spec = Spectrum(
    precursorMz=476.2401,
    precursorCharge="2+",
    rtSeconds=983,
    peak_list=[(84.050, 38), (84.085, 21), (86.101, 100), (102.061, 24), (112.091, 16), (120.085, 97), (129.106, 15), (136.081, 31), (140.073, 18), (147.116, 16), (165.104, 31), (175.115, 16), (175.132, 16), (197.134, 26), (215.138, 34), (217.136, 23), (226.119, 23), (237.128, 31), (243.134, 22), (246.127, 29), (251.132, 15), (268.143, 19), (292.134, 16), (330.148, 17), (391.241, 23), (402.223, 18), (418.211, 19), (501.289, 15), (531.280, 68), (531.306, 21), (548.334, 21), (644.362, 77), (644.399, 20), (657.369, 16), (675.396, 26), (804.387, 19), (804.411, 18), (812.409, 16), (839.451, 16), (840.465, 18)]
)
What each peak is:
175.115: y1
531.280: y4
644.362: y5
804.411: y6
Top candidate: FC(+57.02)LLNER (high, 99%)
Mods: carbamidomethylation on C2
Calculated mass: 950.4644 Da
Precursor mass error: +1.3 ppm
Bonds covered: 4 of 6
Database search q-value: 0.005
Observed mass: 950.466 Da
Order not shown by the fragments: L4-E6

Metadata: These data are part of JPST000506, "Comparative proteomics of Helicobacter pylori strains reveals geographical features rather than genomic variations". Conditions of this sample: organism: Helicobacter pylori. Proteolysis: trypsin.